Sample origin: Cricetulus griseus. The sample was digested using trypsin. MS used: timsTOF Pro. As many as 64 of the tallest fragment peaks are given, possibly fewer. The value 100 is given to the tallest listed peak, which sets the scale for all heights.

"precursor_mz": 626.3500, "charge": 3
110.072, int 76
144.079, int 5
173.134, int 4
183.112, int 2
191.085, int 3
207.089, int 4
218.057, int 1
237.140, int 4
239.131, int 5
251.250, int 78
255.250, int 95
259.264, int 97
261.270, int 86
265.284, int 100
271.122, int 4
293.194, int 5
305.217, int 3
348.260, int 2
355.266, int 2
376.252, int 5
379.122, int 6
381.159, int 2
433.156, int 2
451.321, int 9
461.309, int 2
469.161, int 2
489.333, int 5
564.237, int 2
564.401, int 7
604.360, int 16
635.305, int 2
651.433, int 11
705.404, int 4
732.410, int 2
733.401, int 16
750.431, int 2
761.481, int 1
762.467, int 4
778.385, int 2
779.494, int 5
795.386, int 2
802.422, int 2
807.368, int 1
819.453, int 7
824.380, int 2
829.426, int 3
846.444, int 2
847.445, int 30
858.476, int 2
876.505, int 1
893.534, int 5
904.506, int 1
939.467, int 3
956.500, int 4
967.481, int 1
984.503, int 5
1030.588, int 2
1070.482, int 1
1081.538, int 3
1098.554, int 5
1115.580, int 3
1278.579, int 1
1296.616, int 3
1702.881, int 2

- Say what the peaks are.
  451.321 y1 +K(+304.21) | 564.401 y2 +L | 651.433 y3 +S | 779.494 y4 +Q | 893.534 y5 +N | 1030.588 y6 +H | 376.252 b1 +(+304.21)-A | 489.333 b2 +L | 604.360 b3 +D | 733.401 b4 +E | 847.445 b5 +N | 984.503 b6 +H | 1098.554 b7 +N | 761.481 y4-H2O | 762.467 y4-NH3 | 876.505 y5-NH3 | 829.426 b5-H2O | 967.481 b6-NH3 | 1296.616 b9-NH3 | 705.404 a4 | 819.453 a5 | 110.072 immonium H

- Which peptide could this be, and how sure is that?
  (+304.21)-ALDENHNQSLK(+304.21)
Assignment confidence: 99%
Alternatives: none close

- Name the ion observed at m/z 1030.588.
  The identity of the m/z 1030.588 peak is y6: the last 6 residues (HNQSLK), charge 1+.

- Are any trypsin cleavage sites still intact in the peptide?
  Missed cleavages: none.

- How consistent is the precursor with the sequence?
  The m/z should be 626.3506 in theory, so the error is -1.0 ppm.

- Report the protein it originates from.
  non-specific serine/threonine protein kinase (Stk10, A0A9J7GAF4), residues 904 to 914 (shared; other genes: 1).